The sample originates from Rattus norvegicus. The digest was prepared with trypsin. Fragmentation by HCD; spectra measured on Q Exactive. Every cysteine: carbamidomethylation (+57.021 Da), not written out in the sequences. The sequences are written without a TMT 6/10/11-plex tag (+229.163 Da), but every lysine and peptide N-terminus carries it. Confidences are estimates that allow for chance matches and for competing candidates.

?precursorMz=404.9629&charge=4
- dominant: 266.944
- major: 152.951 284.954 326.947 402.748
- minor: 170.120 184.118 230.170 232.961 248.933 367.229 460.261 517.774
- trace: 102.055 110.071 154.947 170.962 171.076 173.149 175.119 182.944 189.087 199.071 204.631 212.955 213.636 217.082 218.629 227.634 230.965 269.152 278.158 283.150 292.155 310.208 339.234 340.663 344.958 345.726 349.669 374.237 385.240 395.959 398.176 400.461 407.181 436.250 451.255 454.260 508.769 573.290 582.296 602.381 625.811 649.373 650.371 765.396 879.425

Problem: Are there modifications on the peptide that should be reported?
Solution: Modifications to report: none.

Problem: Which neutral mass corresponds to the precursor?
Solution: The m/z less the proton mass (1.00728), all multiplied by 4, is 1615.822 Da.

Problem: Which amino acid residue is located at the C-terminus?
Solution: R (arginine).

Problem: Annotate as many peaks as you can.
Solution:
102.055: imm(E)
110.071: imm(H)
175.119: y1
184.118: b1^2+
218.629: b2-H2O^2+
227.634: b2^2+
230.170: tag ion
283.150: b3-H2O^2+
292.155: b3^2+
310.208: y3^2+
339.234: a1
340.663: b4-H2O^2+
345.726: y4^2+
349.669: b4^2+
367.229: b1
374.237: y5^2+
398.176: b5-H2O^2+
400.461: precursor-H2O^4+
402.748: y6^2+
407.181: b5^2+
436.250: b2-H2O
451.255: y7-H2O^2+
454.260: b2
460.261: y7^2+
508.769: y8-H2O^2+
517.774: y8^2+
573.290: y9-H2O^2+
582.296: y9^2+
602.381: y3-NH3
625.811: y10^2+

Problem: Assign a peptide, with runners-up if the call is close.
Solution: HSEDDGGASKR [90%]